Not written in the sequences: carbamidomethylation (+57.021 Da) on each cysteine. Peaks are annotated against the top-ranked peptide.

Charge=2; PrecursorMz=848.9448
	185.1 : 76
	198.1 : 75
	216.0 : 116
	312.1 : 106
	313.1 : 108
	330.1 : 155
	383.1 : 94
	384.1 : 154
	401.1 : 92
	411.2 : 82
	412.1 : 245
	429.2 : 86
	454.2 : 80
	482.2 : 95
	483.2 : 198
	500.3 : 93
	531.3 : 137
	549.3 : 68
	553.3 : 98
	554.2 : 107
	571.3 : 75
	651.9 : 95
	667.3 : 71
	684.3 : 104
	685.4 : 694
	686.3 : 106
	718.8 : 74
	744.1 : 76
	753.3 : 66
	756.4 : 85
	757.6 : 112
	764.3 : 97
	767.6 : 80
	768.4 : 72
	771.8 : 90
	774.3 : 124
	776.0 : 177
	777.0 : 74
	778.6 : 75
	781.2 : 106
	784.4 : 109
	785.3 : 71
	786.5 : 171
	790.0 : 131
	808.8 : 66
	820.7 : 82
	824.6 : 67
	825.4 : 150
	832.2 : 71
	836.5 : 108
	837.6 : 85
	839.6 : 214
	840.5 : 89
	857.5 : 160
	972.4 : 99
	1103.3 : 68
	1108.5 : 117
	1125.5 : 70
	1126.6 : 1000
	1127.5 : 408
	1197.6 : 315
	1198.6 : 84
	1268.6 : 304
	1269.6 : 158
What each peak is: 198.1 b2-H2O, 216.0 b2, 312.1 b3-H2O, 313.1 b3-NH3, 330.1 b3, 401.1 a4, 411.2 b4-H2O, 412.1 b4-NH3, 429.2 b4, 482.2 b5-H2O, 483.2 b5-NH3, 500.3 b5, 553.3 b6-H2O, 554.2 b6-NH3, 667.3 y6-H2O, 684.3 y14++, 685.4 y6, 686.3 y6 13C, 771.8 b16++, 786.5 y7, 857.5 y8, 972.4 y9, 1126.6 y11, 1127.5 y11 13C, 1197.6 y12, 1198.6 y12 13C, 1268.6 y13, 1269.6 y13 13C
Best match: QSNVAAPGDATPPAEK[Label:13C(6)15N(2)]K[Label:13C(6)15N(2)] [firm, 99%]
Modifications: a heavy SILAC label on K16 and a heavy SILAC label on K17; Elemental formula: C59[13C]12H117N17[15N]4O26; Monoisotopic mass: 1695.8763 Da; Backbone bonds with an ion: 10 of 16; Taxon: Homo sapiens; Order not shown by the fragments: Q1-S2, P7-G8, P12-K16

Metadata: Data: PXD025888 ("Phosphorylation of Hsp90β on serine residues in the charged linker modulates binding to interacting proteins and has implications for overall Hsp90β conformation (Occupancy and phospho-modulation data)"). Sample organism: Homo sapiens. Source instrument: Orbitrap Fusion. Fragment m/z values are accurate only to about 0.5.